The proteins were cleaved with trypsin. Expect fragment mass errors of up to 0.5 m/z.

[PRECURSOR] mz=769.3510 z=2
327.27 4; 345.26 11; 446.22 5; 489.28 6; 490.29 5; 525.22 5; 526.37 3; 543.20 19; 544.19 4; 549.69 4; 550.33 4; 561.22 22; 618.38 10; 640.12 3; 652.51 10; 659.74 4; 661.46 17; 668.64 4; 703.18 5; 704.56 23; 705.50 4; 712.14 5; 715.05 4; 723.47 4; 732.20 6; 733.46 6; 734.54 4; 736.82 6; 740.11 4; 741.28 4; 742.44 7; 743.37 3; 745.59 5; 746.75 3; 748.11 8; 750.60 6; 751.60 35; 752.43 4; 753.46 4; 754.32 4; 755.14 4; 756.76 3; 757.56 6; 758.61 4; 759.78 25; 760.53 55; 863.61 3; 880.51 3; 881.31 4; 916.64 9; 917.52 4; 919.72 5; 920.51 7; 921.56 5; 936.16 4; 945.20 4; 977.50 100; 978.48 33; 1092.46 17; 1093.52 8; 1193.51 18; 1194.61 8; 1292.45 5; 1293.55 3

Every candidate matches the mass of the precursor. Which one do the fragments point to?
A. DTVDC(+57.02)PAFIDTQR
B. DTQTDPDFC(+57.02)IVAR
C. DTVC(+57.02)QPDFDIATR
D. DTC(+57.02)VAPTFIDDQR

The answer is B. Matching b and y ions: 3 for A, 13 for B, 2 for C and 3 for D.

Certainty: confident
Matched peaks:
m/z 345.26: y3 or b3
m/z 446.22: b4
m/z 489.28: y8 2+
m/z 543.20: b5-H2O
m/z 561.22: b5
m/z 618.38: y5
m/z 652.51: y11-H2O 2+
m/z 661.46: y11 2+
m/z 760.53: p-H2O 2+
m/z 880.51: y7
m/z 920.51: b8
m/z 921.56: b8 isotope
m/z 977.50: y8
m/z 978.48: y8 isotope
m/z 1092.46: y9
m/z 1093.52: y9 isotope
m/z 1193.51: b10 or y10